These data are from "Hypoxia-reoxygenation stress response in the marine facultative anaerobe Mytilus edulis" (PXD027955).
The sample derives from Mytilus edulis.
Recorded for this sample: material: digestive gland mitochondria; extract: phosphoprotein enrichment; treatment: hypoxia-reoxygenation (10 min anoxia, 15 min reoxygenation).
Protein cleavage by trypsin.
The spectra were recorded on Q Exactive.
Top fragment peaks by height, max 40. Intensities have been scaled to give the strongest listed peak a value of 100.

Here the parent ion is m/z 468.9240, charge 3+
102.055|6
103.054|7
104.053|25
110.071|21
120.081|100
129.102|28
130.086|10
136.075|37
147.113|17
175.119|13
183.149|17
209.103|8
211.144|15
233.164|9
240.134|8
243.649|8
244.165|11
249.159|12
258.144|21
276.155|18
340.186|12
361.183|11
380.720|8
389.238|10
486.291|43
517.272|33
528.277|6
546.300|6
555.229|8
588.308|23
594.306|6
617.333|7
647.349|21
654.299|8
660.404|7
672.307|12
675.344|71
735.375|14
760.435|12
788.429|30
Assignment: FIREEIMPLEK
Posterior probability: 99%
Modified residues: none
Monoisotopic mass: 1403.7483 Da
Mass error: +1.3 ppm
Bond coverage: 7 of 10
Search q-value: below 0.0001
Observed mass: 1403.750 Da
Residues whose order the peaks leave open: F1-E4
Fragment assignments:
102.055: imm(E)
104.053: imm(M)
120.081: imm(F)
129.102: y1-H2O
130.086: y1-NH3
147.113: y1
183.149: int PL-CO
211.144: int PL
233.164: a2
243.649: y4++
258.144: y2-H2O
276.155: y2
340.186: int PLE
389.238: y3
486.291: y4
528.277: int IREE
546.300: b4
617.333: y5
647.349: a5
675.344: b5
760.435: a6
788.429: b6